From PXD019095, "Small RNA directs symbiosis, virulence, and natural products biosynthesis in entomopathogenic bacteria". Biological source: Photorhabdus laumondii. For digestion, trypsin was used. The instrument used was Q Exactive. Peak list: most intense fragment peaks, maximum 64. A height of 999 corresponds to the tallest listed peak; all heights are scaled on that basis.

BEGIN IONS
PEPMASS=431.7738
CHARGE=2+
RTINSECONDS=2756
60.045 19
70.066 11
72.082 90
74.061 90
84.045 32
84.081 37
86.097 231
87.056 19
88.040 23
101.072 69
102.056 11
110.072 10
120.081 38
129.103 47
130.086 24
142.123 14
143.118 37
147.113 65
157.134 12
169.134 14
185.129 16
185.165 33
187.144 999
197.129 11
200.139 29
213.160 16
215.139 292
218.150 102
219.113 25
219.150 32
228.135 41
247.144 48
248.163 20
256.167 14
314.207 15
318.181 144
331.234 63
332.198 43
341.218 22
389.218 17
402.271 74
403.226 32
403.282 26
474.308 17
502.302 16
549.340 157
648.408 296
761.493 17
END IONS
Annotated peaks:
| m/z | ion |
|---|---|
| 147.113 | y1 +K |
| 218.150 | y2 +A |
| 331.234 | y3 +L |
| 402.271 | y4 +A |
| 549.340 | y5 +F |
| 648.408 | y6 +V |
| 761.493 | y7 +L |
| 215.139 | b2 +TL |
| 314.207 | b3 +V |
| 129.103 | y1-H2O |
| 130.086 | y1-NH3 |
| 200.139 | y2-H2O |
| 197.129 | b2-H2O |
| 74.061 | a1 |
| 187.144 | a2 |
| 157.134 | int. AL-CO |
| 185.129 | int. AL |
| 185.165 | int. LV-CO |
| 213.160 | int. LV |
| 219.113 | int. FA |
| 219.150 | int. VF-CO |
| 247.144 | int. VF |
| 256.167 | int. ALA |
| 318.181 | int. VFA |
| 332.198 | int. FAL |
| 72.082 | immonium V |
| 84.081 | immonium K-NH3 |
| 86.097 | immonium L/I |
| 120.081 | immonium F |
Top hit: TLVFALAK - high
Mods: none; Error: +0.8 ppm; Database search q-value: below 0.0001; Taxon: Photorhabdus laumondii